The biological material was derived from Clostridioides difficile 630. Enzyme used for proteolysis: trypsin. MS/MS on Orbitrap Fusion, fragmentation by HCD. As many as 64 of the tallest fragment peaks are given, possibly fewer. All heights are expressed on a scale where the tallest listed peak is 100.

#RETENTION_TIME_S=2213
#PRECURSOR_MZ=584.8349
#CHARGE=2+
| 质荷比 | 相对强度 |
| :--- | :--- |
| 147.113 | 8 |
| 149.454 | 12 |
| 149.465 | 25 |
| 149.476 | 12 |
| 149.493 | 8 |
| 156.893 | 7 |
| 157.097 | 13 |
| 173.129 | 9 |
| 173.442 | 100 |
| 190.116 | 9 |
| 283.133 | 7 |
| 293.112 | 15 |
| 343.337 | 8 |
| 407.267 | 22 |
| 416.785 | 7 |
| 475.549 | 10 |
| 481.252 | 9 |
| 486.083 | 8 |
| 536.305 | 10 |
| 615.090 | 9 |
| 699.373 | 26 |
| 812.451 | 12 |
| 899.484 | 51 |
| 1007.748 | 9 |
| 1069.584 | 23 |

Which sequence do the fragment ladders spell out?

A neutral mass of 1167.655 Da follows from the precursor at m/z 584.8349 with charge 2+.

y ladder, read from the C-terminal end, beginning with water plus a proton (19.018):
y1 147.113: +128.095 = K
y3 407.267: +260.154 = tentatively F + L/I, order unknown
y4 536.305: +129.038 = E
y5 699.373: +163.068 = Y
y6 812.451: +113.078 = L/I
y7 899.484: +87.033 = S
y9 1069.584: +170.100 = tentatively A + V, or G + L/I, order unknown
What is left from the last y ion to MH+: 99.08 = V

Partial sequence: V[170.100]SLYE[260.154]K. I and L are not distinguished.

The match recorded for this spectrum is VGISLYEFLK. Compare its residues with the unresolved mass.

- GI: calculated 170.106, observed 170.100
- FL: calculated 260.152, observed 260.154
Whole peptide: calculated 1167.654 Da, measured 1167.655.

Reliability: secure, 99%
Fragment matches:
| m/z | ion |
|---|---|
| 147.113 | y1 |
| 157.097 | b2 |
| 407.267 | y3 |
| 536.305 | y4 |
| 699.373 | y5 |
| 812.451 | y6 |
| 899.484 | y7 |
| 1069.584 | y9 |